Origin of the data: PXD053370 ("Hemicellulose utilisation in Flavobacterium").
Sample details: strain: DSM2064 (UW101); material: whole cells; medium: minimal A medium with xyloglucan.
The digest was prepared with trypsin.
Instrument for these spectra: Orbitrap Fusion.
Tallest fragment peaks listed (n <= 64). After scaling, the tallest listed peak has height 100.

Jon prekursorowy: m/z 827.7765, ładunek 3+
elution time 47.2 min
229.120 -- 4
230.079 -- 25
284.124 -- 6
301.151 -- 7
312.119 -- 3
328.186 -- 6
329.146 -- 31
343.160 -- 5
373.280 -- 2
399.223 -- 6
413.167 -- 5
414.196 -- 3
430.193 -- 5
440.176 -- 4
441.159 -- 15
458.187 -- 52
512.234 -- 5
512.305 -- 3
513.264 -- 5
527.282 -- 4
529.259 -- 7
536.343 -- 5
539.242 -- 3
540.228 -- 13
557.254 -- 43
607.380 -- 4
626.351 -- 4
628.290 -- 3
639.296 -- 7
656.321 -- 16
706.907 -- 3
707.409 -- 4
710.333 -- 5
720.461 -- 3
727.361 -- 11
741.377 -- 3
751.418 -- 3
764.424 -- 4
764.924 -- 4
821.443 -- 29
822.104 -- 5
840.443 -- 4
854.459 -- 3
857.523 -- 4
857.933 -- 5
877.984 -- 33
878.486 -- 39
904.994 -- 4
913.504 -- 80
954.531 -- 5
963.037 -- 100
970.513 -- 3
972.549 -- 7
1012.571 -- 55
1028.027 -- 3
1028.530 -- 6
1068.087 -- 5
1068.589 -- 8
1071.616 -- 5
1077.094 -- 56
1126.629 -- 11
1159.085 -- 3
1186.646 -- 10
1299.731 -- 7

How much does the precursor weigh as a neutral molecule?
In daltons, 2480.308, from (m/z − 1.00728) × 3.

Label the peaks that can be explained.
373.28 -> y3, 536.34 -> y4, 607.38 -> y5, 720.46 -> y6, 857.52 -> y7, 972.55 -> y8, 1071.62 -> y9, 1186.65 -> y10, 1299.73 -> y11, 706.91 -> y12²⁺, 764.42 -> y13²⁺, 821.44 -> y14²⁺, 877.98 -> y15²⁺, 913.50 -> y16²⁺, 963.04 -> y17²⁺, 1012.57 -> y18²⁺, 1077.09 -> y19²⁺, 1126.63 -> y20²⁺, 751.42 -> y20³⁺, 230.08 -> b2, 329.15 -> b3, 458.19 -> b4, 557.25 -> b5, 656.32 -> b6, 727.36 -> b7, 840.44 -> b8, 954.53 -> y8-H2O, 904.99 -> y16-NH3²⁺, 1068.09 -> y19-H2O²⁺, 1068.59 -> y19-NH3²⁺, 312.12 -> b3-NH3, 440.18 -> b4-H2O, 441.16 -> b4-NH3, 539.24 -> b5-H2O, 540.23 -> b5-NH3, 639.30 -> b6-NH3, 710.33 -> b7-NH3, 301.15 -> a3, 430.19 -> a4, 529.26 -> a5, 822.10 -> prec-NH3³⁺, 229.12 -> int VE, 328.19 -> int VEV, 343.16 -> int NVE, 399.22 -> int EVVA, 414.20 -> int AIND, 707.41 -> y12²⁺ 13C, 764.92 -> y13²⁺ 13C, 878.49 -> y15²⁺ 13C

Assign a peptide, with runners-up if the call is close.
1. DNVEVVAINDLLDVDHLAYLLK 99%